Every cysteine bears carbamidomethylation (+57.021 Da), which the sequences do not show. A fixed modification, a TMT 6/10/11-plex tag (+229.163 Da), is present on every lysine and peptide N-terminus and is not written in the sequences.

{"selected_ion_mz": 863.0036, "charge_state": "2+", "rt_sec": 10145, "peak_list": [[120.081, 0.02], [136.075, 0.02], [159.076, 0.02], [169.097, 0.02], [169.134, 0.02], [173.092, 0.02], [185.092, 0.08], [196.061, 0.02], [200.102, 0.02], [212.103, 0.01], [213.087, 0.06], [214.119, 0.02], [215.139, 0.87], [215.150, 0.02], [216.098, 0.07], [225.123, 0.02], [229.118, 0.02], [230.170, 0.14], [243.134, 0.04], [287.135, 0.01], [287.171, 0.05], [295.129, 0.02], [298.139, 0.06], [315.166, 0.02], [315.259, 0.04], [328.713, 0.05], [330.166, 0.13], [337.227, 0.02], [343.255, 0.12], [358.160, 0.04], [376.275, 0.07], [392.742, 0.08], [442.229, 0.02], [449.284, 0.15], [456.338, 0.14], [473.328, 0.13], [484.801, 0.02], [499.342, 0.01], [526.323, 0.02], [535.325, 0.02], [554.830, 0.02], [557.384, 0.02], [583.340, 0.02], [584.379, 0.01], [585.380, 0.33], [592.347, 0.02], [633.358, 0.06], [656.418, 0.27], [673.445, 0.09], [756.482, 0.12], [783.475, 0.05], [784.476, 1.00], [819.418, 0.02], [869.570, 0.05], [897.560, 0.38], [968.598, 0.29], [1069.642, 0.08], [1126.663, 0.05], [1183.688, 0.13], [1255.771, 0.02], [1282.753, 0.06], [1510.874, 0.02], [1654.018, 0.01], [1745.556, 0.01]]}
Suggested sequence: LLEAQIATGGVIDPV 0.99
Chemical formula: C75[13C]4H134N17[15N]O24
Calculated mass: 1723.9923 Da
Mass error: +0.2 ppm
Matched intensity: 79%
Bond coverage: 13 of 14
Order not shown by the fragments: P14-V15
Peak annotations:
159.08	internal-TG
173.09	internal-AT
185.09	internal-DP-CO
200.10	internal-AQ
213.09	internal-DP
214.12	internal-GGV
215.14	y2
216.10	internal-TGG
225.12	internal-LE-H2O
229.12	internal-ID
230.17	whole tag
243.13	internal-LE
287.14	internal-ATGG
315.17	internal-TGGV
315.26	a1
330.17	y3
343.26	b1
442.23	internal-LEAQ
456.34	b2
557.38	a3
585.38	b3
656.42	b4
756.48	a5
784.48	b5
869.57	a6
897.56	b6
968.60	b7
1069.64	b8
1126.66	b9
1183.69	b10
1282.75	b11
1510.87	b13

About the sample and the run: Taxon: Homo sapiens. Recorded for this sample: material: lung tissue; clinical group: never-smoker lung adenocarcinoma without EGFR or ALK alteration; extract: tryptic peptides, high-pH reversed-phase fraction, global proteome; fraction: 12. Cleaved with trypsin. The instrument in this experiment was Q Exactive; ions were fragmented by HCD.